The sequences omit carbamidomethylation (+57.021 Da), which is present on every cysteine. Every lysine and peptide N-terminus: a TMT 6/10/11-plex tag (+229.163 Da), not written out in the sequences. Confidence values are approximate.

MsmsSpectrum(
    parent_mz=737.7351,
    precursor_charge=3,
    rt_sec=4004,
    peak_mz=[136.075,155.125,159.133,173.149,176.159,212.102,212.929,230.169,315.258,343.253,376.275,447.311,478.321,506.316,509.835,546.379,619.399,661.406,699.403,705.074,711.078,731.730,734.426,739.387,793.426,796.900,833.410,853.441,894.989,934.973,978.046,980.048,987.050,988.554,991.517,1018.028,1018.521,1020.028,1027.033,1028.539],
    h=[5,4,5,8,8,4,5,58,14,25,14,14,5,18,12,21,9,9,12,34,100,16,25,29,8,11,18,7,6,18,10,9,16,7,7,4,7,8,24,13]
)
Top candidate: LYIDSY[Phospho]EKDVAK
Chance of being right: 98%
Mass error: -0.4 ppm
Intensity explained: 58%
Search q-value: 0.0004
Measured neutral mass: 2210.183 Da
Order taken from the database: S5-E7
Fragment annotation: 136.075 is immonium Y; 230.169 is intact tag; 315.258 is a1; 343.253 is b1; 376.275 is y1; 447.311 is y2; 478.321 is a2; 506.316 is b2; 509.835 is y5^2+; 546.379 is y3; 619.399 is b3; 661.406 is y4; 705.074 is prec-98^3+; 731.730 is prec-18^3+; 734.426 is b4; 739.387 is y8^2+; 796.900 is y9^2+; 833.410 is b9^2+; 853.441 is y10^2+; 934.973 is y11^2+

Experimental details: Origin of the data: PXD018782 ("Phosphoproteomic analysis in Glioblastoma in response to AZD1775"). The sample under study is from Homo sapiens. Experimental condition: strain: patient-derived xenograft line GBM12; material: glioblastoma xenograft tumour tissue; health: glioblastoma; method: TMT5plex labelling. The proteins underwent trypsin digestion. Tandem mass spectra were obtained by HCD.